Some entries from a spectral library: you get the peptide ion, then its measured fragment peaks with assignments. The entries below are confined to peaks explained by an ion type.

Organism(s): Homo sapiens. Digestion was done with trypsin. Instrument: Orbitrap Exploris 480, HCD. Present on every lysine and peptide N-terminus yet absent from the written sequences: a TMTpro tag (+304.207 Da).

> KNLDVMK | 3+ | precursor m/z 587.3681
305.215: I = 1000 "whole tag"
426.283: I = 151 "b2++"
451.320: I = 859 "y1"
540.339: I = 632 "b4++"
582.357: I = 504 "y2"
589.873: I = 193 "b5++"
681.429: I = 566 "y3"
737.512: I = 108 "b1"
796.457: I = 197 "y4"
909.539: I = 143 "y5"
1023.583: I = 225 "y6"
1079.669: I = 345 "b4"
ID confidence: firm